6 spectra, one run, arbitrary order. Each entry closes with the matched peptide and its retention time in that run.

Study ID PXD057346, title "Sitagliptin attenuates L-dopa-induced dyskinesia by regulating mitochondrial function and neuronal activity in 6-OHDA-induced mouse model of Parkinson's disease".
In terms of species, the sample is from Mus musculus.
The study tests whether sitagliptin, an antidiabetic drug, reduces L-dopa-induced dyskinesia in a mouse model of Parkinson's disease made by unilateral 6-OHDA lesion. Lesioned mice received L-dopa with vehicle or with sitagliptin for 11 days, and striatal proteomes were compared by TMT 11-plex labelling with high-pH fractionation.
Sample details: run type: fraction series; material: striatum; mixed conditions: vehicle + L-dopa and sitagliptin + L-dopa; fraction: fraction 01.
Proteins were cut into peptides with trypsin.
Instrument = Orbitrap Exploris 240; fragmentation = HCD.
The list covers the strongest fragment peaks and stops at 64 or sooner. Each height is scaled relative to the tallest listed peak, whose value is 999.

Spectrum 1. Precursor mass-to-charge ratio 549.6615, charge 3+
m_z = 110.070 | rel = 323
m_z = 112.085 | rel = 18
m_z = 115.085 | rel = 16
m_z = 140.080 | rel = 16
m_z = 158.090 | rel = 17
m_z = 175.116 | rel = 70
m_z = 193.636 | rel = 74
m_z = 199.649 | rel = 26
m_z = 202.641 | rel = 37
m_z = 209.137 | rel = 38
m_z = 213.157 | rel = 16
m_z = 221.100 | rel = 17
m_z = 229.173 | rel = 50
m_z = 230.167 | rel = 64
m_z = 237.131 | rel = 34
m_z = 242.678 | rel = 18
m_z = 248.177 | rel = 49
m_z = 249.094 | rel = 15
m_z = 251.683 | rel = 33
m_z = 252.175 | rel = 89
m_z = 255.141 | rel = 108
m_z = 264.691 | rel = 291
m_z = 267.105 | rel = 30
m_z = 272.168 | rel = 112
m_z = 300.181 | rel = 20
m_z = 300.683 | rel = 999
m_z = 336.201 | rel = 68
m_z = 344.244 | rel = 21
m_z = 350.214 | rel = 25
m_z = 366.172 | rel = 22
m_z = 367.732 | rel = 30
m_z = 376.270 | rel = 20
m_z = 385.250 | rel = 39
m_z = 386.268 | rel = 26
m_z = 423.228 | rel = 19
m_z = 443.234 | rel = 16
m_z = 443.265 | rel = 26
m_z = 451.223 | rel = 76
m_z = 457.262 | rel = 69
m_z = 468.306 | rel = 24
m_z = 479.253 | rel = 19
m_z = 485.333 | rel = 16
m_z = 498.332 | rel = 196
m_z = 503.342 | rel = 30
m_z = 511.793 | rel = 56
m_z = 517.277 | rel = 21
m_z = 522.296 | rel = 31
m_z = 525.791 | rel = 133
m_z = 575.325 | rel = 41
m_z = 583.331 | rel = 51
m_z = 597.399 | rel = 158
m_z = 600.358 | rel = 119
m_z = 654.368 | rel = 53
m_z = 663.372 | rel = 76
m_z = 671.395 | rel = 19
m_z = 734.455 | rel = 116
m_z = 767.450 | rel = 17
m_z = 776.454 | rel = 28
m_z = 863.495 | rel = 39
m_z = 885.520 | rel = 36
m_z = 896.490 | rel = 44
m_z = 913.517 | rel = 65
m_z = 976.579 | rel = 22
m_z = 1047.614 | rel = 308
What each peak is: b3++ at 300.683, immonium H at 110.070, y9 at 1047.614, y4 at 498.332, y5 at 597.399, b7++ at 525.791, b3 at 600.358, y6 at 734.455, y2 at 272.168, y2-NH3 at 255.141, int. AIEH at 451.223, b1++ at 193.636, y1 at 175.116, b6++ at 457.262, b4++ at 336.201, b6 at 913.517, whole tag at 230.167, b4-NH3 at 654.368, b3-NH3 at 583.331, b6-NH3 at 896.490, b8++ at 575.325, y7 at 863.495, y3 at 385.250, int. HV-CO at 209.137, a6 at 885.520, int. HV at 237.131, int. EH at 267.105, y6++ at 367.732, b1 at 386.268, int. HVI at 350.214, b2-NH3 at 468.306, int. EHV at 366.172, y8 at 976.579, b7-NH3++ at 517.277, int. IEHV at 479.253, b4 at 671.395, immonium R-NH3 at 112.085, y1-NH3 at 158.090, b5-NH3 at 767.450, int. VI at 213.157, b2 at 485.333, int. EH-H2O at 249.094
Suggested sequence: [TMT6plex]-RVN[Deamidated]AIEHVIIPR
Est. probability: 0.99
Recorded at 46.9 min

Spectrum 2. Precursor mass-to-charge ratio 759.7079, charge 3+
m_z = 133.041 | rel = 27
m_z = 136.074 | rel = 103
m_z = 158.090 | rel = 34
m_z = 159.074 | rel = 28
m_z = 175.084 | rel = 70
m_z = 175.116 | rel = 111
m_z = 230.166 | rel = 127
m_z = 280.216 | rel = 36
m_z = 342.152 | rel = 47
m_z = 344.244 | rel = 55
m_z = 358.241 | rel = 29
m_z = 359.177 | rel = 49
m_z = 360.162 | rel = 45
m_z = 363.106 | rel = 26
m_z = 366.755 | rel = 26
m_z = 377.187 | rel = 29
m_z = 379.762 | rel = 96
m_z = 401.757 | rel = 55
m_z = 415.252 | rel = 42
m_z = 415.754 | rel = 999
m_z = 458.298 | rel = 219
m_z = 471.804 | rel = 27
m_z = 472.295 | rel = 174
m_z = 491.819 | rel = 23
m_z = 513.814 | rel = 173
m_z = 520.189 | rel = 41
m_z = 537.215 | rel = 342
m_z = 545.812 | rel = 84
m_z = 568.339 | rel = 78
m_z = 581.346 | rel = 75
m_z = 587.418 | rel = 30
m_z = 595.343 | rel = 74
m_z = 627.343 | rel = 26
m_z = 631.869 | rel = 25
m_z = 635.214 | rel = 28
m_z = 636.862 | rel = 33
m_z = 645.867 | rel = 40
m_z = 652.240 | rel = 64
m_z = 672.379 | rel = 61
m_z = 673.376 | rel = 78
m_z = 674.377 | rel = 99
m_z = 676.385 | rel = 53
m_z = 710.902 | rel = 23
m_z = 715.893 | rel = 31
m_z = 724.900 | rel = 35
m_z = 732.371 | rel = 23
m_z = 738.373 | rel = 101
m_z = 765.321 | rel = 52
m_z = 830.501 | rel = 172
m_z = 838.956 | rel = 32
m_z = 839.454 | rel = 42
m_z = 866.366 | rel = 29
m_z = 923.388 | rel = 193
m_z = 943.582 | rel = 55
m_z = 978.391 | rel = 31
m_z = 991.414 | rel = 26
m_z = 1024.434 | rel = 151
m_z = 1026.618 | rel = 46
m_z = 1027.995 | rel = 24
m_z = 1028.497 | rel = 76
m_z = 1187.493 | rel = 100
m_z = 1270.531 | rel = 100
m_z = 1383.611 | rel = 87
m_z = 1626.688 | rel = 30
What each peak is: b4++ at 415.754, y3 at 537.215, y7 at 923.388, b5++ at 472.295, b4 at 830.501, y8 at 1024.434, whole tag at 230.166, y1 at 175.116, immonium Y at 136.074, precursor-CH4SO+++ at 738.373, y9 at 1187.493, y10-CH4SO at 1270.531, y11-CH4SO at 1383.611, b6++ at 545.812, y4 at 652.240, b5 at 943.582, y5 at 765.321, y2-H2O at 359.177, b6-CH4SO at 1026.618, y2-NH3 at 360.162, y3-NH3 at 520.189, y1-NH3 at 158.090, y14-CH4SO at 1626.688, b1 at 587.418, y2 at 377.187, b3++ at 358.241, y6 at 866.366, y4-NH3 at 635.214, int. TG at 159.074, immonium C(cam) at 133.041, int. C[Carbamidomethyl]W[Oxidation] at 363.106, b7++ at 627.343
Suggested sequence: [TMT6plex]-K[TMT6plex]GADIM[Oxidation]YTGTLDC[Carbamidomethyl]W[Oxidation]R
Est. probability: 0.90
Recorded at 49.1 min

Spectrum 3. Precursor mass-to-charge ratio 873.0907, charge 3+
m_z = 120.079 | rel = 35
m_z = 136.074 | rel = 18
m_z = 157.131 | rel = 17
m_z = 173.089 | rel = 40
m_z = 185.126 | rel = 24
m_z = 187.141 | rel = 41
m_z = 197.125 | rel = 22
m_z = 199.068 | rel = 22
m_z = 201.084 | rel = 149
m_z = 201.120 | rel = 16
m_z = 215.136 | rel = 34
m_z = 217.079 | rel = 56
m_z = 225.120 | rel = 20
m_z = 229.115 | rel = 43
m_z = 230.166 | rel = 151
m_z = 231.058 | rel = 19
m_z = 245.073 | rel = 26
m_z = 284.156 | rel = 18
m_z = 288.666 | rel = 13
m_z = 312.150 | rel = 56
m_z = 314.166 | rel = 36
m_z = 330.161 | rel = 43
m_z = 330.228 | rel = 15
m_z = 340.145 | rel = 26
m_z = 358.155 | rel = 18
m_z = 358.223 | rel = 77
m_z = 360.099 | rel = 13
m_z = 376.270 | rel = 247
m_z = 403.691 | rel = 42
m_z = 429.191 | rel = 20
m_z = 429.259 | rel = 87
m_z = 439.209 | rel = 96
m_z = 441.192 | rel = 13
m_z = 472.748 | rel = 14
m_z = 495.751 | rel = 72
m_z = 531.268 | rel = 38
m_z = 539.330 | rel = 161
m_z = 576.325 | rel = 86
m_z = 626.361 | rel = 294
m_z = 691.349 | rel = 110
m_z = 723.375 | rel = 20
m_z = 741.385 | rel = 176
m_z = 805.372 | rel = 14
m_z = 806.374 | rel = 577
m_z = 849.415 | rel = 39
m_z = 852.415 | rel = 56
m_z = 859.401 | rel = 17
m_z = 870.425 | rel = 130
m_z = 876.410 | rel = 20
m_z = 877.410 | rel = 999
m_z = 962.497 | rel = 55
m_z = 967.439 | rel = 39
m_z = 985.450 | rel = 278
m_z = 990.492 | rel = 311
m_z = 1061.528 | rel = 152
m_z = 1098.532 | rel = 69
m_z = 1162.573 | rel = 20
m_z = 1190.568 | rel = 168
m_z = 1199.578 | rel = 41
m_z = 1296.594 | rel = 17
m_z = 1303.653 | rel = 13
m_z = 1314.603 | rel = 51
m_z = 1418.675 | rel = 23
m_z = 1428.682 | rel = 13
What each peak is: b6 at 877.410, b5 at 806.374, b7 at 990.492, y3 at 626.361, y6 at 985.450, y1 at 376.270, y4 at 741.385, b9 at 1190.568, y2 at 539.330, b8 at 1061.528, whole tag at 230.166, int. AE at 201.084, y5 at 870.425, b4 at 691.349, b2 at 429.259, b3 at 576.325, b1 at 358.223, y7 at 1098.532, int. DT at 217.079, y5-H2O at 852.415, int. LDT-H2O at 312.150, a7 at 962.497, y9 at 1314.603, int. LDT at 330.161, int. LD at 229.115, int. TL-CO at 187.141, y8 at 1199.578, int. AE-CO at 173.089, a6 at 849.415, y6-H2O at 967.439, int. IAE at 314.166, immonium F at 120.079, int. TL at 215.136, int. N[Deamidated]E at 245.073, int. ELD-H2O at 340.145, int. AI at 185.126, b11 at 1418.675, int. TL-H2O at 197.125, int. DT-H2O at 199.068, a9 at 1162.573, int. AELD at 429.191, y4-H2O at 723.375, int. DD at 231.058, immonium Y at 136.074, int. ELD at 358.155, y9-H2O at 1296.594, int. AI-CO at 157.131, b6-H2O at 859.401, int. LD-CO at 201.120, a1 at 330.228, y12-H2O++ at 805.372, int. N[Deamidated]ED at 360.099, b10 at 1303.653
Suggested sequence: [TMT6plex]-QAFDDAIAELDTLN[Deamidated]EDSYK[TMT6plex]
Est. probability: 0.99
Recorded at 111.4 min

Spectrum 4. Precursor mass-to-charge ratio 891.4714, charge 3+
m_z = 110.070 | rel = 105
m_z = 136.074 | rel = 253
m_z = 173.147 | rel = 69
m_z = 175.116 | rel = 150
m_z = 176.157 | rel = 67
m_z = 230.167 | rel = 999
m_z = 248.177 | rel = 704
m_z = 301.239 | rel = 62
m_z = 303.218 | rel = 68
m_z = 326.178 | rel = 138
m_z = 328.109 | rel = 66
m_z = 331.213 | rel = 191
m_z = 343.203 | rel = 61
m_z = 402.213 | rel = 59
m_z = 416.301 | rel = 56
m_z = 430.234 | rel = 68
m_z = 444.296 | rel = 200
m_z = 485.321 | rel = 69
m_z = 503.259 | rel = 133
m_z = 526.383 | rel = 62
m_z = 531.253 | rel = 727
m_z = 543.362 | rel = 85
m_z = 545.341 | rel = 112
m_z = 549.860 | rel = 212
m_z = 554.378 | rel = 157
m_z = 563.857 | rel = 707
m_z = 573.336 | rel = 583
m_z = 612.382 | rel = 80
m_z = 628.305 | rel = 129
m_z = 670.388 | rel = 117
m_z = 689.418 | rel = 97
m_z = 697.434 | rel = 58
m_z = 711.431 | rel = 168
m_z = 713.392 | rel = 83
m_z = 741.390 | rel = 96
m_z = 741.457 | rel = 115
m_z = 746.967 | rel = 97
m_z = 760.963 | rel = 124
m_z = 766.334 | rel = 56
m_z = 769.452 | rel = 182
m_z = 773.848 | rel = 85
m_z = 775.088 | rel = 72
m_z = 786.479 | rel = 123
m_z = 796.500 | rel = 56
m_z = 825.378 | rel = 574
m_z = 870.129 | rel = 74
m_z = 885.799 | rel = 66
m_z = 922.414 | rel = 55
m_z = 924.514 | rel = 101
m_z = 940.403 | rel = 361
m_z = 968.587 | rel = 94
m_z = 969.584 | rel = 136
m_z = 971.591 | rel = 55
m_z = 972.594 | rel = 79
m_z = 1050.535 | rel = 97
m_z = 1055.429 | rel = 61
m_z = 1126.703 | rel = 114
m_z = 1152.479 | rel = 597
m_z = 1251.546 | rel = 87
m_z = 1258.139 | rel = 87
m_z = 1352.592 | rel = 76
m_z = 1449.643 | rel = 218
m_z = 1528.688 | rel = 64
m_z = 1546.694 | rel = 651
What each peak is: whole tag at 230.167, b6++ at 563.857, y14 at 1546.694, y10 at 1152.479, b3 at 573.336, y7 at 825.378, y8 at 940.403, immonium Y at 136.074, y13 at 1449.643, b2 at 444.296, b1 at 331.213, b5 at 769.452, b9++ at 711.431, int. PVK[TMT6plex] at 554.378, y1 at 175.116, y3-NH3 at 326.178, b10++ at 760.963, b4 at 670.388, a5 at 741.457, b6 at 1126.703, a3 at 545.341, b13++ at 924.514, y17++ at 1050.535, y11 at 1251.546, y14++ at 773.848, b7++ at 612.382, y12 at 1352.592, a1 at 303.218, y4 at 430.234, precursor-NH3+++ at 885.799, int. PN[Deamidated]D at 328.109, y14-H2O at 1528.688, y3 at 343.203, y9 at 1055.429, a2 at 416.301
Suggested sequence: [TMT6plex]-TLEPVK[TMT6plex]PPTVPN[Deamidated]DYMTSPAR
Est. probability: 0.99
Recorded at 70.3 min

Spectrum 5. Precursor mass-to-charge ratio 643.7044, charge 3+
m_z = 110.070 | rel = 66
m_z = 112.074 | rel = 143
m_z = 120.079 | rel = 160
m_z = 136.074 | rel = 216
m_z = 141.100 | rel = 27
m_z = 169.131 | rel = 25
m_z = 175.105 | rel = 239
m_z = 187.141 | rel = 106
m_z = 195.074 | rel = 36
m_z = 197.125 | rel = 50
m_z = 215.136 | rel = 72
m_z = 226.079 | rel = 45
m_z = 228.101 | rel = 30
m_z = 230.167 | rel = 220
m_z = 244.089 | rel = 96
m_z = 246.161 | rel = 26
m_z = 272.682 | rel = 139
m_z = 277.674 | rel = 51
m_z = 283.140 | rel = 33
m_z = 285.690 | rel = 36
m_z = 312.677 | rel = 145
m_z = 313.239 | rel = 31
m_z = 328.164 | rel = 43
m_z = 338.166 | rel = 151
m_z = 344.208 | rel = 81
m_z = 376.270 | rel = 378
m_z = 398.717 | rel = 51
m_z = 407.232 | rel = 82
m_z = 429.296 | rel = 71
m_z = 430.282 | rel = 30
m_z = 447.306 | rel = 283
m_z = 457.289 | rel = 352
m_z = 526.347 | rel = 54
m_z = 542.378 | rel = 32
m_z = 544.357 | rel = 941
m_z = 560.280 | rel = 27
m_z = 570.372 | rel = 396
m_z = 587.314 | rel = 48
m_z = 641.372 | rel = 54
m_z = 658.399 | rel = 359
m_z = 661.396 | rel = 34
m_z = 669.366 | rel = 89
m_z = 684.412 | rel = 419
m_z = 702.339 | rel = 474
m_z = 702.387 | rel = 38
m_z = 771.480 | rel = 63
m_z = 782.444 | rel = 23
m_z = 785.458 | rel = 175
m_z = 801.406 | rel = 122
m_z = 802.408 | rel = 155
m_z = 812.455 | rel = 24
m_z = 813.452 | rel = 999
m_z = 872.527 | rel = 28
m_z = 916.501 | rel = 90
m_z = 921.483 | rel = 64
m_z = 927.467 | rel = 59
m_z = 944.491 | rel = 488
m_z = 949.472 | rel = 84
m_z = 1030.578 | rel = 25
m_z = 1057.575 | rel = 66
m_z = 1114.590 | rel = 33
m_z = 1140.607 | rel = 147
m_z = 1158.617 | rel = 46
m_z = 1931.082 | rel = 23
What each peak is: b5 at 813.452, y3 at 544.357, b6 at 944.491, b4 at 684.412, b3 at 570.372, y1 at 376.270, y4 at 658.399, b2 at 457.289, y2 at 447.306, whole tag at 230.167, a5 at 785.458, b8-H2O at 1140.607, y3++ at 272.682, int. LT-CO at 187.141, int. NQ[Deamidated] at 244.089, a6 at 916.501, b1 at 344.208, int. LT at 215.136, a2 at 429.296, b7 at 1057.575, y5 at 771.480, b6-NH3 at 927.467, y3-H2O at 526.347, y4-NH3 at 641.372, int. LT-H2O at 197.125, b8 at 1158.617, a3 at 542.378, y2-NH3 at 430.282, y6 at 872.527
Suggested sequence: [TMT6plex]-NLINQ[Deamidated]MLTINPAK[TMT6plex]
Est. probability: 0.98
Recorded at 98.1 min

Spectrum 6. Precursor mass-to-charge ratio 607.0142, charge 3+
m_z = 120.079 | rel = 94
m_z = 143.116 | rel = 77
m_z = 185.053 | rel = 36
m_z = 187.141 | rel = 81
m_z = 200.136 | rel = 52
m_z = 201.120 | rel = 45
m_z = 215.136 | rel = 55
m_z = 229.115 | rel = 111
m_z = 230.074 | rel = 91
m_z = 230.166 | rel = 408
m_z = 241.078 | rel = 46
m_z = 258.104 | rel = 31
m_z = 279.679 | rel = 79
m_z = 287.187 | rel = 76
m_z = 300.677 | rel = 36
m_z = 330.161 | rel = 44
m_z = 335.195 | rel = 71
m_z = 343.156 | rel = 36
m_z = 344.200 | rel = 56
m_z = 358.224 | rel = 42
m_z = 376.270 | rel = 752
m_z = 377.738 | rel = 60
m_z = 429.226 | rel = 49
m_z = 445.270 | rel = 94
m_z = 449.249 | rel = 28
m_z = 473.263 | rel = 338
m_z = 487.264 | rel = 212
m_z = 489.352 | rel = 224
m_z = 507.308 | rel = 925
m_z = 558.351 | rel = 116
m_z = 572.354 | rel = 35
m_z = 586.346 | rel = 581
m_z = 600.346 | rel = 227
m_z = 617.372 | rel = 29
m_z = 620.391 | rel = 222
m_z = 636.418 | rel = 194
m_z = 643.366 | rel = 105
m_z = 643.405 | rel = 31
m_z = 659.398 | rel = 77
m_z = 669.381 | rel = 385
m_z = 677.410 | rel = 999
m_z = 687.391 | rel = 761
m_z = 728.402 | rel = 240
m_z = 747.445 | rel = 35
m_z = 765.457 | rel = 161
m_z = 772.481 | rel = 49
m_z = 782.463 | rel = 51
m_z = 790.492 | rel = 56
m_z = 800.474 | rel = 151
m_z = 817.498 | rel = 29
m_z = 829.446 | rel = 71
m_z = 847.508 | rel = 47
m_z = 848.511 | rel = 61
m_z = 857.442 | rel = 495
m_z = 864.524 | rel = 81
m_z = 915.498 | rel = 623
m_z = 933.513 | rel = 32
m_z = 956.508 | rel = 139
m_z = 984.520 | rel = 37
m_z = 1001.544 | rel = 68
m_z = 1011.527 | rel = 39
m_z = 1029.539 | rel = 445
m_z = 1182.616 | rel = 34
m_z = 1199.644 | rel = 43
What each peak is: y4 at 677.410, y2 at 507.308, b4 at 687.391, y1 at 376.270, b6 at 915.498, b3 at 586.346, b7 at 1029.539, whole tag at 230.166, b4-H2O at 669.381, b2 at 473.263, y3 at 620.391, b5 at 800.474, a3 at 558.351, int. IN[Deamidated] at 229.115, a2 at 445.270, int. N[Deamidated]N at 230.074, int. LT-CO at 187.141, y4-H2O at 659.398, b1 at 287.187, a7 at 1001.544, y5 at 790.492, int. LT at 215.136, b5-H2O at 782.463, a5 at 772.481, int. IN[Deamidated]-CO at 201.120, int. TIN[Deamidated] at 330.161, b9 at 1199.644, b7-H2O at 1011.527, int. IN[Deamidated]N at 343.156, b9-NH3 at 1182.616
Suggested sequence: [TMT6plex]-GWLTIN[Deamidated]NIGIMK[TMT6plex]
Est. probability: 0.95
Recorded at 103.7 min